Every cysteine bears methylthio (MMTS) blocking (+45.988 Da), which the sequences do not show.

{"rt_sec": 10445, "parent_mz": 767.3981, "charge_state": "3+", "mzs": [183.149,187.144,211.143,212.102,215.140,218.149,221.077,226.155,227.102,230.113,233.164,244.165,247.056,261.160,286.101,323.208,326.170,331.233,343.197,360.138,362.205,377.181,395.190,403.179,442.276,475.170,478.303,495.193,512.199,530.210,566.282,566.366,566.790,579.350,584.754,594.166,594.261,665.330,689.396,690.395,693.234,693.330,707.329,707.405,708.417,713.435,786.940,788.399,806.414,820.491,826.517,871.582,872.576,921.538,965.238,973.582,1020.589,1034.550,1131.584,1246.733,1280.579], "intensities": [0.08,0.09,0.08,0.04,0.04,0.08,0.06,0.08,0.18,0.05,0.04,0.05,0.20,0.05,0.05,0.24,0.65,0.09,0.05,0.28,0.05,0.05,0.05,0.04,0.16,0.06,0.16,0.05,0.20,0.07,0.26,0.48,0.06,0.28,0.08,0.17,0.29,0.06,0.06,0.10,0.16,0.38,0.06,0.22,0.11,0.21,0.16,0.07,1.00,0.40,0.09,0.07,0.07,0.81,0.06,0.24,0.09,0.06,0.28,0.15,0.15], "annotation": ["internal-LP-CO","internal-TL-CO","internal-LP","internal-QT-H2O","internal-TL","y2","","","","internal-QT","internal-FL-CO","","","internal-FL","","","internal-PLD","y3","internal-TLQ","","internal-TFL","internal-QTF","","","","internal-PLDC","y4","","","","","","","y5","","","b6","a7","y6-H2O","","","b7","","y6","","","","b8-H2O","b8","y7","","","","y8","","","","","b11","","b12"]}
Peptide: VGADNHVLPLDCVTLQTFLAK
Confidence: confident
Error: +0.9 ppm
Matched intensity: 56%

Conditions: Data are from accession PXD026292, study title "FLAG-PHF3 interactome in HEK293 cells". The sample is from Homo sapiens. The proteins were cleaved with trypsin. Acquisition details: instrument Q Exactive, fragmentation HCD.